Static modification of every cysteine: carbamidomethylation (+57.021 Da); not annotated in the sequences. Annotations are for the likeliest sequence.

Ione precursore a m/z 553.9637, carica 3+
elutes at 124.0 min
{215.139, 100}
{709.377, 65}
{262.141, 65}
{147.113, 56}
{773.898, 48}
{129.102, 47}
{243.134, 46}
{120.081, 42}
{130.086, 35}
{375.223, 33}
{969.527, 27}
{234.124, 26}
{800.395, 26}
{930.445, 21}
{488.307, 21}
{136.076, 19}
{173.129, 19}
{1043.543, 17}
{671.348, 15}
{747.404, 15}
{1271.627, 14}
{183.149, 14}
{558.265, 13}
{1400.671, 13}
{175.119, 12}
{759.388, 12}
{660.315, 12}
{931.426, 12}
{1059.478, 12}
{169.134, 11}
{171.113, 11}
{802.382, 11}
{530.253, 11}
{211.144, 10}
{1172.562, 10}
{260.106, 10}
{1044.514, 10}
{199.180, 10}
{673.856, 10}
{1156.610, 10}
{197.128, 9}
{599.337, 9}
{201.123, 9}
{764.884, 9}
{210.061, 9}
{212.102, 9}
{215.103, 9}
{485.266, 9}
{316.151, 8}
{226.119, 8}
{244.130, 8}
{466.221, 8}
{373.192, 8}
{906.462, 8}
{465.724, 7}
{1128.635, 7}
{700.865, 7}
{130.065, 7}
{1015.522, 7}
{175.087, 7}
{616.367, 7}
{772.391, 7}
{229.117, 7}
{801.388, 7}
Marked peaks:
147.113: y1
262.141: y2
375.223: y3
488.307: y4
616.367: y5
747.404: y6
673.856: y11++
709.377: y12++
773.898: y13++
243.134: b2
671.348: b6
800.395: b7
1044.514: b9
1172.562: b10
129.102: y1-H2O
130.086: y1-NH3
244.130: y2-H2O
599.337: y5-NH3
700.865: y12-NH3++
215.139: a2
772.391: a7
201.123: int(LD-CO)
229.117: int(LD)
260.106: int(MQ)
373.192: int(LMQ)
Sequence: LEASRNELMQLLDK
Assignment confidence: very high, 99%
Also possible: none close
Theoretical neutral mass: 1658.8662 Da | Share of listed intensity explained: 58% | From protein: ADP-ribosylation factor-like protein 8B (arl-8, G5EDC6) | Protein positions: 104-117 | Neutral mass: 1658.869 Da

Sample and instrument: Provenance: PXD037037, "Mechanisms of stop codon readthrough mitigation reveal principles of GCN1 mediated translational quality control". Species listed for the study: Caenorhabditis elegans and Homo sapiens. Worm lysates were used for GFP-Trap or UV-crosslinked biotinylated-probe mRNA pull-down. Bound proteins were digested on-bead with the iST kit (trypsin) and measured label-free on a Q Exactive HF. Protease: trypsin. How were the spectra acquired? On Q Exactive HF, using HCD.